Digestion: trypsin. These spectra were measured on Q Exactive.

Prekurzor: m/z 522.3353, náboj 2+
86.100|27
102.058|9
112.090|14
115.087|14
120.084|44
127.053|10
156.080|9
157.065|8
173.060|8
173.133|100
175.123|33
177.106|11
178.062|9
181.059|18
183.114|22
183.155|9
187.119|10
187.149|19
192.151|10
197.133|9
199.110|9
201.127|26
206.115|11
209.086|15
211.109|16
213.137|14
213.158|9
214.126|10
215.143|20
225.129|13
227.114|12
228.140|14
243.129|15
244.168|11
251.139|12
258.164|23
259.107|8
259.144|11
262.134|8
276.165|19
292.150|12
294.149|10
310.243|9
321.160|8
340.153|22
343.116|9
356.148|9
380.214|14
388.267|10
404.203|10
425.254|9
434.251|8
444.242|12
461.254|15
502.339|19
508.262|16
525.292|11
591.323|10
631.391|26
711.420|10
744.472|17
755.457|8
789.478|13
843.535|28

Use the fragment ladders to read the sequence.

Given a precursor m/z of 522.3353 and a charge of 2+, the neutral mass equals 1042.656 Da.

y series, C-terminal residue first, counted from water plus a proton (19.018):
y1 175.123: +156.105 = R
y2 276.165: +101.042 = T
y4 502.339: +226.174 = maybe L/I + L/I
y5 631.391: +129.052 = E
y6 744.472: +113.081 = L/I
y7 843.535: +99.063 = V
End of the y ladder to MH+: 200.13 = tentatively L/I + S, or T + V, order unknown

So far the sequence reads [200.13 Da]VLE[226.174 Da]TR, with masses in place of the unread parts. L stands for leucine or isoleucine, which have the same mass.

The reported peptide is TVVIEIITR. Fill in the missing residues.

200.13: TV, 200.116 by calculation
226.174: II, 226.168 by calculation
Total: 1042.639 Da calculated, 1042.656 Da from the precursor.

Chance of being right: 99%
Marked peaks: L/I immonium 86.100, E immonium 102.058, R-NH3 immonium 112.090, a2 173.133, y1 175.123, b2-H2O 183.114, b2 201.127, y2-H2O 258.164, y2-NH3 259.144, y2 276.165, y4 502.339, y5 631.391, y6 744.472, y7 843.535